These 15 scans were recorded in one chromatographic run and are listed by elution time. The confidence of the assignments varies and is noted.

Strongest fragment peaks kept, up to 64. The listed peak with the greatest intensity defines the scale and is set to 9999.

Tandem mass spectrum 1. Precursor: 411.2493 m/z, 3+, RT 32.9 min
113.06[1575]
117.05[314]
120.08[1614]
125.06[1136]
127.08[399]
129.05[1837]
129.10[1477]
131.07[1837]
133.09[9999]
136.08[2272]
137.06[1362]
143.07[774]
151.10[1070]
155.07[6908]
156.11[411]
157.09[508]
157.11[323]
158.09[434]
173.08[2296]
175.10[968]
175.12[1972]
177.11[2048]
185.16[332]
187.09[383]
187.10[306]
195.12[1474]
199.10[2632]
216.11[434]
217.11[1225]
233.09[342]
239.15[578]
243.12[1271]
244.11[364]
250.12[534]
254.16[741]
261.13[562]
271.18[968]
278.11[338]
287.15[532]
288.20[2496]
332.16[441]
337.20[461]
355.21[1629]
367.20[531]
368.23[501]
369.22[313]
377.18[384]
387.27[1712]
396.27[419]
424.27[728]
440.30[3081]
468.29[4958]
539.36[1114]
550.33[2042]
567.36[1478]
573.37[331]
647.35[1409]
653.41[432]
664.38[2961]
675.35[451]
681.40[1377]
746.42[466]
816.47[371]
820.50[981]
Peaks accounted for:
| m/z | ion |
|---|---|
| 175.12 | y1 |
| 288.20 | y2 |
| 387.27 | y3 |
| 550.33 | y4 |
| 664.38 | y5 |
| 254.16 | b2 |
| 355.21 | b3 |
| 468.29 | b4 |
| 567.36 | b5 |
| 681.40 | b6 |
| 157.11 | y1-H2O |
| 158.09 | y1-NH3 |
| 271.18 | y2-NH3 |
| 647.35 | y5-NH3 |
| 746.42 | y6-NH3 |
| 337.20 | b3-H2O |
| 440.30 | a4 |
| 539.36 | a5 |
| 653.41 | a6 |
| 377.18 | internal VNY |
| 136.08 | Y immonium |
Candidate: RPTLVNYVLR isolated at M+1 (very high)
Molecular formula: C56H95N17O14

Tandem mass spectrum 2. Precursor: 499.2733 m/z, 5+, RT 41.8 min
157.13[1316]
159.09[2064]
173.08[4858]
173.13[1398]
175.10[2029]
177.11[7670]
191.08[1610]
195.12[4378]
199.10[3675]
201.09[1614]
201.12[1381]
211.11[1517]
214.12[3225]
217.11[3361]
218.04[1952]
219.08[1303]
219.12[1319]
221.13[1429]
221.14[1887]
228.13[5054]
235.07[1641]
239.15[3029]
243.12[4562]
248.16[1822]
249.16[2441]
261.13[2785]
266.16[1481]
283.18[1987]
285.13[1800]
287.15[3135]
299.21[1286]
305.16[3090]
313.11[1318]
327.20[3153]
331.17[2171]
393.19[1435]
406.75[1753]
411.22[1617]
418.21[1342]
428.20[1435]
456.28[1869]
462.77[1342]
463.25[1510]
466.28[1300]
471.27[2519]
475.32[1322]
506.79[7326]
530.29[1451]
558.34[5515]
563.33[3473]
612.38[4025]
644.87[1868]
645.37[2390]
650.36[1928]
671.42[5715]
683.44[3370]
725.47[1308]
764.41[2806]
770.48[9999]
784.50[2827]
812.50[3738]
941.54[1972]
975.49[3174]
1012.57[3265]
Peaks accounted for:
| m/z | ion |
|---|---|
| 248.16 | y2 |
| 475.32 | y4 |
| 612.38 | y5 |
| 725.47 | y6 |
| 812.50 | y7 |
| 406.75 | y7^2 |
| 941.54 | y8 |
| 471.27 | y8^2 |
| 1012.57 | y9 |
| 506.79 | y9^2 |
| 563.33 | y10^2 |
| 644.87 | y11^2 |
| 975.49 | b10 |
| 428.20 | b5-H2O |
| 228.13 | internal AGV |
| 466.28 | internal SIHK |
| 645.37 | y11^2+i |
Candidate: VSMAGVTSKNVEYLAESIHKVTK isolated at M+1 (high)
Molecular formula: C109H183N29O35S

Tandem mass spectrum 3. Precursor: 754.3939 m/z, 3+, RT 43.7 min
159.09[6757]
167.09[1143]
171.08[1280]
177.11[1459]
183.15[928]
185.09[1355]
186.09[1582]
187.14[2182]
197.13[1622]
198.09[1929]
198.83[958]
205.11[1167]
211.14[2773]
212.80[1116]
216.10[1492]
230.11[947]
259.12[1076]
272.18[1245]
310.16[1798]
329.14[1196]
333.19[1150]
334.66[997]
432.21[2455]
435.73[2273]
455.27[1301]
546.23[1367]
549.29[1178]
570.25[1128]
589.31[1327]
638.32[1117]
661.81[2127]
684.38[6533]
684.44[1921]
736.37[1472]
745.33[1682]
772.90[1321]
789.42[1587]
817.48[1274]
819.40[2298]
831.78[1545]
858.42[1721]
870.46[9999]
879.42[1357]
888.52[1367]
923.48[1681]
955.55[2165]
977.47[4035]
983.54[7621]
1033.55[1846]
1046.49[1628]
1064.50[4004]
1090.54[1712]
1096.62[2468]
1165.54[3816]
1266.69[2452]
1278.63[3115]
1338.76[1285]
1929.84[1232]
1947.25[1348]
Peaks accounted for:
| m/z | ion |
|---|---|
| 333.19 | y2 |
| 589.31 | y5 |
| 819.40 | y7 |
| 977.47 | y9 |
| 1064.50 | y10 |
| 1165.54 | y11 |
| 1278.63 | y12 |
| 455.27 | b4 |
| 684.38 | b6 |
| 870.46 | b7 |
| 435.73 | b7^2 |
| 983.54 | b8 |
| 1096.62 | b9 |
| 1046.49 | y10-H2O |
| 1266.69 | b11-H2O |
| 955.55 | a8 |
| 186.09 | internal AN |
| 198.09 | internal NT-H2O |
| 216.10 | internal NT |
| 230.11 | internal TQ |
| 159.09 | W immonium |
Candidate: ARINTQWLLTSGTTEANAWK (very high)
Molecular formula: C100H157N29O31
Mass error: -0.1 ppm

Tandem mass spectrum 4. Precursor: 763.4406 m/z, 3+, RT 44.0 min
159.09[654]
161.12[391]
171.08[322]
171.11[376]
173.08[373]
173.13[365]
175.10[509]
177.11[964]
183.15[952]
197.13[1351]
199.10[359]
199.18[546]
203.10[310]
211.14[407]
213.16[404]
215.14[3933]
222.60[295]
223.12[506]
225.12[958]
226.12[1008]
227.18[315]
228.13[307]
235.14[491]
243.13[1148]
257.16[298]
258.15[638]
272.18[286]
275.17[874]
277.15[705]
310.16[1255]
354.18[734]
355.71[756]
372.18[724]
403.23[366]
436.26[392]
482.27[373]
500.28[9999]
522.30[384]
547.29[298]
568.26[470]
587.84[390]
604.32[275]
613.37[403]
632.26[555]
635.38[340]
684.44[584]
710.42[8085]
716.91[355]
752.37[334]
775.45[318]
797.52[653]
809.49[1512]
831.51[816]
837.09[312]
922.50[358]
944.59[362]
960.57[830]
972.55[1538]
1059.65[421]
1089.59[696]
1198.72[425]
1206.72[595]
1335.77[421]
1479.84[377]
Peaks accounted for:
| m/z | ion |
|---|---|
| 275.17 | y2 |
| 403.23 | y3 |
| 500.28 | y4 |
| 613.37 | y5 |
| 710.42 | y6 |
| 355.71 | y6^2 |
| 809.49 | y7 |
| 972.55 | y8 |
| 1198.72 | y10 |
| 243.13 | b2 |
| 372.18 | b3 |
| 1089.59 | b10 |
| 257.16 | y2-H2O |
| 258.15 | y2-NH3 |
| 482.27 | y4-H2O |
| 225.12 | b2-H2O |
| 215.14 | a2 |
| 171.11 | internal AV |
| 183.15 | internal PI-CO |
| 197.13 | internal VP |
| 199.18 | internal II-CO |
| 211.14 | internal PI |
| 213.16 | internal VI |
| 226.12 | internal PQ |
| 227.18 | internal II |
| 277.15 | internal IY |
| 354.18 | internal PQQ |
| 436.26 | internal PIPQ |
Candidate: EIEFGSKKAVIIYVPIPQQK isolated at M+1 (very high)
Molecular formula: C108H175N25O29

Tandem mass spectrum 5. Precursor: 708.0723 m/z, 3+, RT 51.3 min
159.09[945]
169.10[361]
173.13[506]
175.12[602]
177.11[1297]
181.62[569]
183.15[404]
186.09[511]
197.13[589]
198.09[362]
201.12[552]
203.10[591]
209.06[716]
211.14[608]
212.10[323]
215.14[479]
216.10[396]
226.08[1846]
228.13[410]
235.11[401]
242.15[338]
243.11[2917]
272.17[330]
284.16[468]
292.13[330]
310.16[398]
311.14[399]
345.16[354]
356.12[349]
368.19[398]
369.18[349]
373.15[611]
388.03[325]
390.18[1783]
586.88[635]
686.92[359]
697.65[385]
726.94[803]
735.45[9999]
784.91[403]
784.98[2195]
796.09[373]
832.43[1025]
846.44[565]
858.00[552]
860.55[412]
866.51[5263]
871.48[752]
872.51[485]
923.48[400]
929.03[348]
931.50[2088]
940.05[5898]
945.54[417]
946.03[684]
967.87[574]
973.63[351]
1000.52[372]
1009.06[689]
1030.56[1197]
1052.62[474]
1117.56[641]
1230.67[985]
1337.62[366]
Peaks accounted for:
| m/z | ion |
|---|---|
| 175.12 | y1 |
| 860.55 | y7 |
| 973.63 | y8 |
| 586.88 | y10^2 |
| 686.92 | y12^2 |
| 735.45 | y13^2 |
| 784.98 | y14^2 |
| 866.51 | y15^2 |
| 940.05 | y16^2 |
| 243.11 | b2 |
| 390.18 | b3 |
| 726.94 | y13-NH3^2 |
| 858.00 | y15-NH3^2 |
| 226.08 | b2-NH3 |
| 373.15 | b3-NH3 |
| 169.10 | internal PA |
| 197.13 | internal VP |
| 311.14 | internal FY |
| 369.18 | internal PAEA |
Candidate: NQFYVPAEAKLAFVVRIR isolated at M+1 (very high)
Molecular formula: C100H157N27O24

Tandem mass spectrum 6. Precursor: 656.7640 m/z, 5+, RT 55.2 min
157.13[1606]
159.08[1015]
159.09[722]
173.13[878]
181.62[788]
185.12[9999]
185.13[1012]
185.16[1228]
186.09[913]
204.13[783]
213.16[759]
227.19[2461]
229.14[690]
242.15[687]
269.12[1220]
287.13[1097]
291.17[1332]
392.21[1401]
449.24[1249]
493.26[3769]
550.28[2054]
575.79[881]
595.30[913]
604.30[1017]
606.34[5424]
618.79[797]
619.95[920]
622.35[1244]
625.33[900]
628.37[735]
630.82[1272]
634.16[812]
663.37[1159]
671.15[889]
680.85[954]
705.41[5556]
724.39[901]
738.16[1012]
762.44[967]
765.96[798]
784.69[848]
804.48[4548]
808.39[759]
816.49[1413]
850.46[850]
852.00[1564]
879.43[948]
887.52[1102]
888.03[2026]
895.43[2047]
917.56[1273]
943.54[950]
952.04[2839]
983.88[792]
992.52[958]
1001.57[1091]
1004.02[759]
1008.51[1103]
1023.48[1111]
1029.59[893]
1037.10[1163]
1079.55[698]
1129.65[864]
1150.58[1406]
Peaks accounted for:
| m/z | ion |
|---|---|
| 204.13 | y2 |
| 291.17 | y3 |
| 392.21 | y4 |
| 493.26 | y5 |
| 606.34 | y6 |
| 705.41 | y7 |
| 804.48 | y8 |
| 917.56 | y9 |
| 765.96 | y15^2 |
| 816.49 | y16^2 |
| 852.00 | y17^2 |
| 887.52 | y18^2 |
| 952.04 | y19^2 |
| 1001.57 | y20^2 |
| 1037.10 | y21^2 |
| 186.09 | b3 |
| 287.13 | b4 |
| 1023.48 | b12 |
| 604.30 | b14^2 |
| 943.54 | y19-NH3^2 |
| 269.12 | b4-H2O |
| 595.30 | b14-H2O^2 |
| 630.82 | b15-H2O^2 |
| 157.13 | internal AI-CO |
| 159.08 | internal GT |
| 185.13 | internal AI |
| 185.16 | internal IV-CO |
| 213.16 | internal IV |
| 242.15 | internal AAV |
| 888.03 | y18^2+i |
Candidate: GAGTIDASHAAAIAAVEAATKAK[Carbamidomethyl]ASAIVVITTSGK (very low); GAGTIDASHAAAIAAVEAATK[Carbamidomethyl]AKASAIVVITTSGK (very low)
The doubt is over which residue is modified.

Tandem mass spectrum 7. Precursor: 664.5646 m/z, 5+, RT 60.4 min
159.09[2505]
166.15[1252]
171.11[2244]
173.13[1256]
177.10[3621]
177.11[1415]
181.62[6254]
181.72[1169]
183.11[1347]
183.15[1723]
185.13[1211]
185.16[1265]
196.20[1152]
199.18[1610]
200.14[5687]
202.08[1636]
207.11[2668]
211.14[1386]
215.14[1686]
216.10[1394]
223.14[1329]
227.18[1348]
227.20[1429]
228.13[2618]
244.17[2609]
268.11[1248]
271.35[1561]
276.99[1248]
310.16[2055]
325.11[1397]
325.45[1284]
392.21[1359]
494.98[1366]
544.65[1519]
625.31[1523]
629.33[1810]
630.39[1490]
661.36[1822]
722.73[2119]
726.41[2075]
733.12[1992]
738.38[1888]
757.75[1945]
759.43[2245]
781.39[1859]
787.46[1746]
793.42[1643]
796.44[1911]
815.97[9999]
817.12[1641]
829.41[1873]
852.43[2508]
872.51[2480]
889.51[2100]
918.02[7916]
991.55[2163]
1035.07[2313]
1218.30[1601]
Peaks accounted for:
| m/z | ion |
|---|---|
| 244.17 | y2 |
| 787.46 | y15^2 |
| 815.97 | y16^2 |
| 889.51 | y17^2 |
| 918.02 | y18^2 |
| 991.55 | y19^2 |
| 661.36 | y19^3 |
| 1035.07 | y20^2 |
| 228.13 | b2 |
| 625.31 | b5 |
| 852.43 | b8 |
| 200.14 | a2 |
| 159.09 | W immonium |
Candidate: NLPWNGGIIGLNSFGFGGANAHVILKSNPKPK isolated at M+1 (high)
Molecular formula: C153H237N43O40

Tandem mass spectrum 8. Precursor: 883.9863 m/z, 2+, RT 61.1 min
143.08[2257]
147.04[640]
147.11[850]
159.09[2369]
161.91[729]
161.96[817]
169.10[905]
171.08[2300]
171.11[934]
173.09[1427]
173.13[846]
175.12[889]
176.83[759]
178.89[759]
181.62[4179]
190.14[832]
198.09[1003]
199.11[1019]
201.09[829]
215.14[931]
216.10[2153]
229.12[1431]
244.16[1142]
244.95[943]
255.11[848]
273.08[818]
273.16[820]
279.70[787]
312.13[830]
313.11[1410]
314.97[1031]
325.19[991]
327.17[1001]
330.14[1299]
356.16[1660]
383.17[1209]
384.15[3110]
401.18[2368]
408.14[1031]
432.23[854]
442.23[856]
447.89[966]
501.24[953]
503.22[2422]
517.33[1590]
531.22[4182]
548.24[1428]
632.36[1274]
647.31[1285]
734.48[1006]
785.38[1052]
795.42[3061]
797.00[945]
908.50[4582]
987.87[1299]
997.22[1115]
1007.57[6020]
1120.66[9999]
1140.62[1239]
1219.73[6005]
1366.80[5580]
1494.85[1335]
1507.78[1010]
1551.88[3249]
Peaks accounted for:
| m/z | ion |
|---|---|
| 147.11 | y1 |
| 517.33 | y4 |
| 632.36 | y5 |
| 795.42 | y6 |
| 908.50 | y7 |
| 1007.57 | y8 |
| 1120.66 | y9 |
| 1219.73 | y10 |
| 1366.80 | y11 |
| 1494.85 | y13 |
| 1551.88 | y14 |
| 216.10 | b2 |
| 330.14 | b4 |
| 401.18 | b5 |
| 548.24 | b6 |
| 647.31 | b7 |
| 198.09 | b2-H2O |
| 255.11 | b3-H2O |
| 312.13 | b4-H2O |
| 383.17 | b5-H2O |
| 408.14 | internal YDE |
Candidate: [Carbamidomethyl]-GTGGAFVLVLYDEIKK (low)

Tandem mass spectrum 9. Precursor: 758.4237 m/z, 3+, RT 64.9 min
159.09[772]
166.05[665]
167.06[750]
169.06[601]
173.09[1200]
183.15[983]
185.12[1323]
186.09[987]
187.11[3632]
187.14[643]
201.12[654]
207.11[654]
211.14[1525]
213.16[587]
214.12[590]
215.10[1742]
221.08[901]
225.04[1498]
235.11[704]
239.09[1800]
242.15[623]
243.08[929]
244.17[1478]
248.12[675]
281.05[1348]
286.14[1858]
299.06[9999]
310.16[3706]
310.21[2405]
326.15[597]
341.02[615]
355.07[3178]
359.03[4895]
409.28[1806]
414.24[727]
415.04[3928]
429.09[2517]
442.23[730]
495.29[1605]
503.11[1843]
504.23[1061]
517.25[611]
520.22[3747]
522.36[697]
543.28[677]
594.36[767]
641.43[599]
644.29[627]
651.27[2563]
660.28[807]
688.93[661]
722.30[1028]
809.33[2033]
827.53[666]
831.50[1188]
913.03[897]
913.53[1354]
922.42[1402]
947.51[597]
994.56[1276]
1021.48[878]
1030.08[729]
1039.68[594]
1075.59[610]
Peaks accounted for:
| m/z | ion |
|---|---|
| 244.17 | y2 |
| 641.43 | y6 |
| 827.53 | y8 |
| 1039.68 | y10 |
| 688.93 | y13^2 |
| 831.50 | y16^2 |
| 913.03 | y17^2 |
| 994.56 | y18^2 |
| 1030.08 | y19^2 |
| 215.10 | b2 |
| 286.14 | b3 |
| 187.11 | a2 |
| 913.53 | y17^2+i |
Candidate: DVAYYDGLSHLIVSVGLVKPK (high)
Molecular formula: C106H169N25O30
Mass error: +1.1 ppm

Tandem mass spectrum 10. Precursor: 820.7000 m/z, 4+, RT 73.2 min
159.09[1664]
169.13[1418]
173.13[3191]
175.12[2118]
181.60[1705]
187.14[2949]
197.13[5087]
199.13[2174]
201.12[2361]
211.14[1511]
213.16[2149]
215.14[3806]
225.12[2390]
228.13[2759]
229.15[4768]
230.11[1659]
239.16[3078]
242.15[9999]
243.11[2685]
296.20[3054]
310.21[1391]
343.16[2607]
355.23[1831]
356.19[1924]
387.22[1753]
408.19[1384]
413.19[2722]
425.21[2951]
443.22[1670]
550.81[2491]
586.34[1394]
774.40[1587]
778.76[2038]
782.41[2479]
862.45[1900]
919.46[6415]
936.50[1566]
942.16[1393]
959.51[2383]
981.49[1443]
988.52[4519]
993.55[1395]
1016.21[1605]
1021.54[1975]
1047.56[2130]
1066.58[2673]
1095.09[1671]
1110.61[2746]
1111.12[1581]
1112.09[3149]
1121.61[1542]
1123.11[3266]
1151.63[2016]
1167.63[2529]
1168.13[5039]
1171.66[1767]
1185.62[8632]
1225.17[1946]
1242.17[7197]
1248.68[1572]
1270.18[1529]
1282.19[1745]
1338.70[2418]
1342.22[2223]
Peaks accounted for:
| m/z | ion |
|---|---|
| 175.12 | y1 |
| 862.45 | y7 |
| 919.46 | y8 |
| 1047.56 | y9 |
| 993.55 | y17^2 |
| 1110.61 | y19^2 |
| 1167.63 | y20^2 |
| 778.76 | y20^3 |
| 1338.70 | y23^2 |
| 959.51 | y25^3 |
| 988.52 | y26^3 |
| 1021.54 | y27^3 |
| 215.14 | b2 |
| 197.13 | b2-H2O |
| 296.20 | b3-H2O |
| 187.14 | a2 |
| 343.16 | internal IND |
| 387.22 | internal VSSI |
| 1168.13 | y20^2+i |
Candidate: ITVSSINDINSFNLERIITVKGLIENMSR isolated at M+3 (high)
Molecular formula: C142H242N40O46S

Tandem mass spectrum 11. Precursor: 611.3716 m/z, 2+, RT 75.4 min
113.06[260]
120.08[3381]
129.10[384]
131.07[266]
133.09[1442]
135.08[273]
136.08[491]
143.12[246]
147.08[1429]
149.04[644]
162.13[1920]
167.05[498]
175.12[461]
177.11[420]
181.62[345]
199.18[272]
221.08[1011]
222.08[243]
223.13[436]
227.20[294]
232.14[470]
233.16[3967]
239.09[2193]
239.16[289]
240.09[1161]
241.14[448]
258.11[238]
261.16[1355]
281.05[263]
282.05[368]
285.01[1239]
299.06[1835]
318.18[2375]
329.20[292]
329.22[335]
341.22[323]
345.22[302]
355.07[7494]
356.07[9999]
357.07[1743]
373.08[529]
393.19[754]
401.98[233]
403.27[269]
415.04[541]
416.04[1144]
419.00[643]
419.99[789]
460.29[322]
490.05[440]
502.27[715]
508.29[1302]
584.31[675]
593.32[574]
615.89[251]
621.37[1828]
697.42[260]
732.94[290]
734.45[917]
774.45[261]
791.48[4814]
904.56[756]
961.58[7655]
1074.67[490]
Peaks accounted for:
| m/z | ion |
|---|---|
| 175.12 | y1 |
| 232.14 | y2 |
| 345.22 | y3 |
| 508.29 | y4 |
| 621.37 | y5 |
| 734.45 | y6 |
| 791.48 | y7 |
| 904.56 | y8 |
| 961.58 | y9 |
| 1074.67 | y10 |
| 261.16 | b2 |
| 318.18 | b3 |
| 774.45 | y7-NH3 |
| 233.16 | a2 |
| 341.22 | internal LGLG |
| 120.08 | F immonium |
| 136.08 | Y immonium |
Candidate: FLGLGLLYLGR (very high)
Molecular formula: C60H96N14O13
Mass error: +0.4 ppm

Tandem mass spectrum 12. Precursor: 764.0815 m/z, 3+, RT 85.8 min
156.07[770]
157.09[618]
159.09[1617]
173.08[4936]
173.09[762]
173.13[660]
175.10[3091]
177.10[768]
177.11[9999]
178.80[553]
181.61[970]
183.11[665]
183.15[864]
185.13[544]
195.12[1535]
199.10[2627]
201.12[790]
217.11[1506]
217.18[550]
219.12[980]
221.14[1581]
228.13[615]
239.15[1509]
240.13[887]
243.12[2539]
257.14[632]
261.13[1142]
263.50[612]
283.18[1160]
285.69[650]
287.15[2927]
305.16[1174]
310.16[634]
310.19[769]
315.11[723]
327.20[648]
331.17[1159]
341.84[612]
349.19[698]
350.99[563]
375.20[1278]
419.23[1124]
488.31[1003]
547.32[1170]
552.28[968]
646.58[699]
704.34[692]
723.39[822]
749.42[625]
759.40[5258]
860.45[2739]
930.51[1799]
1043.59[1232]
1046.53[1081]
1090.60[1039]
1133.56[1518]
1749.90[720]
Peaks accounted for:
| m/z | ion |
|---|---|
| 547.32 | y5 |
| 759.40 | y7 |
| 860.45 | y8 |
| 1046.53 | y9 |
| 1133.56 | y10 |
| 930.51 | b8 |
| 1043.59 | b9 |
| 183.15 | a2 |
| 704.34 | internal PLGYSW |
| 159.09 | W immonium |
Candidate: IPLGYSWLLISWTPDTASIR isolated at M+1 (high)
Molecular formula: C109H165N25O29

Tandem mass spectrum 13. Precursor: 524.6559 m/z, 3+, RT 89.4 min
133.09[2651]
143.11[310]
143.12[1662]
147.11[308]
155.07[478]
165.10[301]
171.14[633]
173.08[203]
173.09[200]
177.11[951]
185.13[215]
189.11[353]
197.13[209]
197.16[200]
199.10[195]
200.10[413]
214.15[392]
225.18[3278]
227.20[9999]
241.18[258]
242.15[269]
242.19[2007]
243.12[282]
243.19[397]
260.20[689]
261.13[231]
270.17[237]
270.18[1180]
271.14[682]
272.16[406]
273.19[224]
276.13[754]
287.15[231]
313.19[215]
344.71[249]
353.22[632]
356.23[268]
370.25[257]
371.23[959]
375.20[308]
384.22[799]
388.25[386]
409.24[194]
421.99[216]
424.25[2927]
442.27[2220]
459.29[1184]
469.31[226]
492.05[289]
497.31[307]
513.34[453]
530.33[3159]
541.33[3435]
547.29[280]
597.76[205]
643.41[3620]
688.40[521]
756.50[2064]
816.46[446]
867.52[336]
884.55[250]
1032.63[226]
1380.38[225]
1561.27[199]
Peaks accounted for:
| m/z | ion |
|---|---|
| 147.11 | y1 |
| 260.20 | y2 |
| 388.25 | y3 |
| 459.29 | y4 |
| 530.33 | y5 |
| 643.41 | y6 |
| 756.50 | y7 |
| 884.55 | y8 |
| 270.18 | b2 |
| 371.23 | b3 |
| 442.27 | b4 |
| 541.33 | b5 |
| 688.40 | b6 |
| 816.46 | b7 |
| 867.52 | y8-NH3 |
| 353.22 | b3-H2O |
| 424.25 | b4-H2O |
| 143.12 | a1 |
| 242.19 | a2 |
| 513.34 | a5 |
| 173.09 | internal TA |
| 185.13 | internal LA |
| 200.10 | internal AQ |
| 214.15 | internal QI-CO |
| 242.15 | internal QI |
| 271.14 | internal AAQ |
| 272.16 | internal VTA |
| 276.13 | internal FQ |
| 313.19 | internal AQL |
| 375.20 | internal VFQ |
| 384.22 | internal LAAQ |
Candidate: [Carbamidomethyl]-LVTAVFQILAAQLK (moderate)

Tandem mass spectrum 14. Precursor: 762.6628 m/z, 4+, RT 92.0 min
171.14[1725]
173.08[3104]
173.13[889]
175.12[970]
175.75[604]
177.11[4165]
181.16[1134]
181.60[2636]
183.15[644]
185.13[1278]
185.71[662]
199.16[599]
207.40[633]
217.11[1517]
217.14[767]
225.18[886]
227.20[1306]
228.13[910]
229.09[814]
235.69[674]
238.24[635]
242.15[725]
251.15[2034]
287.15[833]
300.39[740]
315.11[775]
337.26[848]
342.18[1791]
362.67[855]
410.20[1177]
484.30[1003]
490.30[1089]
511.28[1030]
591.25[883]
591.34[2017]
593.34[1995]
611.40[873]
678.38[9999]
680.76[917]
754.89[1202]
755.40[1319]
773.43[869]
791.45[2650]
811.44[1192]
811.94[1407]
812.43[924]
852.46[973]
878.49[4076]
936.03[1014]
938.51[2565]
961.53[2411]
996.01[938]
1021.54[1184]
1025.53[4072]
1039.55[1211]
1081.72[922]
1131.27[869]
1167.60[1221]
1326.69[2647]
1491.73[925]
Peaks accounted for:
| m/z | ion |
|---|---|
| 175.12 | y1 |
| 490.30 | y4 |
| 591.34 | y5 |
| 678.38 | y6 |
| 878.49 | y8 |
| 1025.53 | y9 |
| 1326.69 | y12 |
| 251.15 | b2 |
| 593.34 | b5 |
| 938.51 | b8 |
| 1039.55 | b9 |
| 1167.60 | b10 |
| 754.89 | b13^2 |
| 811.44 | b14^2 |
| 961.53 | y9-CH4SO |
| 773.43 | b7-H2O |
| 1021.54 | b9-H2O |
| 511.28 | b9-H2O^2 |
| 852.46 | b15-NH3^2 |
| 228.13 | internal IN |
| 229.09 | internal NN |
| 242.15 | internal IQ |
| 342.18 | internal INN |
| 755.40 | b13^2+i |
| 811.94 | b14^2+i |
Candidate: LHIQTPTFTQINNLVSTIM[Oxidation]SLSTTTLR isolated at M+1 (very high)
Molecular formula: C133H224N36O43S

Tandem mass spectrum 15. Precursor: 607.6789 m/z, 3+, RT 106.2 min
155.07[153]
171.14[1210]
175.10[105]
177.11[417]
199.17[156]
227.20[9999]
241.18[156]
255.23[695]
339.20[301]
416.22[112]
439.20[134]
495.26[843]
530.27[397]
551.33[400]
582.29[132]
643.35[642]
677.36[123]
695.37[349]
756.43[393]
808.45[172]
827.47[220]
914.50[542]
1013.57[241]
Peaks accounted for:
| m/z | ion |
|---|---|
| 416.22 | y4 |
| 530.27 | y5 |
| 643.35 | y6 |
| 756.43 | y7 |
| 827.47 | y8 |
| 914.50 | y9 |
| 1013.57 | y10 |
| 582.29 | b5 |
| 695.37 | b6 |
| 808.45 | b7 |
| 677.36 | b6-H2O |
Candidate: ENPLQILVSAIINSGPR (very high)
Molecular formula: C80H137N23O25
Mass error: -0.4 ppm

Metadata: The sample under study is from Drosophila melanogaster. Sample conditions: material: ovary; extract: streptavidin-enriched biotinylated peptides. The protein sample was treated with trypsin for digestion. The peptide ions were fragmented by HCD; the mass spectrometer was Orbitrap Eclipse.